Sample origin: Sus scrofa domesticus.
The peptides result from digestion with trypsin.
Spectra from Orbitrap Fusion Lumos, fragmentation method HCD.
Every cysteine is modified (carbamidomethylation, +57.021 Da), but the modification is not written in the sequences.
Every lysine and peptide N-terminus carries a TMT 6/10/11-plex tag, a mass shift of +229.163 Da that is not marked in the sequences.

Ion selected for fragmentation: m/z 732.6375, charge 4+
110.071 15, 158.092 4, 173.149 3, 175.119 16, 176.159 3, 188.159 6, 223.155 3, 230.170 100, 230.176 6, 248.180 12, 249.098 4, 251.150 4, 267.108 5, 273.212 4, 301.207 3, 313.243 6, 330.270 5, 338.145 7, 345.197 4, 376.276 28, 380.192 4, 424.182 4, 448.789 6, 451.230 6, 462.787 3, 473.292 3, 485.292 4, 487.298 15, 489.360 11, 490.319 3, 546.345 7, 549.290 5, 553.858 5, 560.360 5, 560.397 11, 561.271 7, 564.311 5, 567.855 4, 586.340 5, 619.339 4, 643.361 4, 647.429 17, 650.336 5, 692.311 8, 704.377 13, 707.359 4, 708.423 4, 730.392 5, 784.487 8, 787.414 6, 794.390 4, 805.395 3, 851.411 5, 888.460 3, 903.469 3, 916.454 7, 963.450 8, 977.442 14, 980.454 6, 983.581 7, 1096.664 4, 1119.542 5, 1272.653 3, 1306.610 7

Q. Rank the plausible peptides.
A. M(+15.99)TATGSGENSTVAEHLIAQHSAIK
Probability correct: 99%
Runners-up: -

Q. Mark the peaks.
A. 230.170: tag ion, 376.276: y1, 647.429: y4, 110.071: immonium H, 489.360: y2, 560.397: y3, 784.487: y5, 338.145: internal AEH, 983.581: y7, 916.454: b8-CH4SO, 787.414: b7-CH4SO, 980.454: b8, 451.230: internal AEHL, 650.336: b4, 851.411: b7, 730.392: b6-CH4SO, 549.290: b3, 586.340: b4-CH4SO, 707.359: b5, 380.192: internal EHL, 794.390: b6, 643.361: b5-CH4SO, 485.292: b3-CH4SO, 1096.664: y8
Looks chimeric with: DSEMIGDLQAR, charge 2, m/z 732.37; its peaks: 175.119: y1, 487.298: y4, 561.271: b3, 692.311: b4, 805.395: b5, 903.469: y8, 977.442: b7, 1119.542: y10